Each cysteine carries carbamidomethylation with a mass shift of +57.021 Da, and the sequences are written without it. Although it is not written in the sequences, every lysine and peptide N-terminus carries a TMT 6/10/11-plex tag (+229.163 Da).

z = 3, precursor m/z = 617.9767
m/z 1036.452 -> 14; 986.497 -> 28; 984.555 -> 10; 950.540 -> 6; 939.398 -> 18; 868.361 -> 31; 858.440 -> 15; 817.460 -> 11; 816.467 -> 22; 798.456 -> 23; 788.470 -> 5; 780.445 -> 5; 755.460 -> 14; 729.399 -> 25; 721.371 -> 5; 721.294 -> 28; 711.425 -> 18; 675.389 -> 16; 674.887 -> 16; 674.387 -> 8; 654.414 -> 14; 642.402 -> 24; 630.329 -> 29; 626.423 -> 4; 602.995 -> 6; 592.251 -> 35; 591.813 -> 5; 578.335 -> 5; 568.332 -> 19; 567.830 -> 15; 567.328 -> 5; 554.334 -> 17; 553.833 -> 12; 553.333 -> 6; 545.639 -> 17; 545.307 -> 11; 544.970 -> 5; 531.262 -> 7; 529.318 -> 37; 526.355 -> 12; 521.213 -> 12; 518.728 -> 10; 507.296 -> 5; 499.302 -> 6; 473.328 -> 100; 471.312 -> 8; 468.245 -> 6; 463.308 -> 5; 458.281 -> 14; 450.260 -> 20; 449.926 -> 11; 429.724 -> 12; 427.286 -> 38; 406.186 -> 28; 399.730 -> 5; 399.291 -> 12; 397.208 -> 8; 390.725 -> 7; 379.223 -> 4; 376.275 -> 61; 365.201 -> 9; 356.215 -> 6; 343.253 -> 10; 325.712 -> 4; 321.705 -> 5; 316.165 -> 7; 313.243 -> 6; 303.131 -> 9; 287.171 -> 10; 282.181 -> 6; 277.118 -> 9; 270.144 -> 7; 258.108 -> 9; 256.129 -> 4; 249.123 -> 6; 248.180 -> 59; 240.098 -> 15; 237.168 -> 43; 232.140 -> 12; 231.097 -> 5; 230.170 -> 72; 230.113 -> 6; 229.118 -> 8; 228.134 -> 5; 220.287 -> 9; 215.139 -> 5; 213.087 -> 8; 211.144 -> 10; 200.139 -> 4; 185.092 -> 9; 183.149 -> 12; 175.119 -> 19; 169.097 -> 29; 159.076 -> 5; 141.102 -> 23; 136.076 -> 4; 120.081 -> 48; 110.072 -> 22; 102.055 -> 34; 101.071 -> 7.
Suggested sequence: LDALSSPAFEADCAR (0.99)
Modifications: only the fixed ones
Precursor mass error: +2.5 ppm
Backbone bonds with an ion: 12 of 14
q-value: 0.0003
Protein: Anti-sigma factor antagonist (DQK91_01425, A0A6P1ZM65)
Protein positions: 64-78
Species: Oceanidesulfovibrio marinus
Precursor neutral mass: 1850.908 Da
Residues whose order the peaks leave open: C13-A14
Fragment annotation: 230.170 cleaved tag; 120.081 imm(F); 529.318 b3; 592.251 y5; 102.055 imm(E); 868.361 y7; 406.186 y3; 721.294 y6; 642.402 b4; 798.456 b6-H2O; 816.467 b6; 175.119 y1; 711.425 b5-H2O; 939.398 y8; 1036.452 y9; 458.281 b2; 521.213 y4; 343.253 b1; 518.728 y9 2+; 984.555 b8; 316.165 int. PAF; 788.470 a6; 256.129 int. SPA

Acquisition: The sample under study is from Oceanidesulfovibrio marinus. Sample conditions: run type: fraction series; strain: CS1; material: cells. For digestion, trypsin was used. Spectra were recorded on Q Exactive Plus using HCD fragmentation.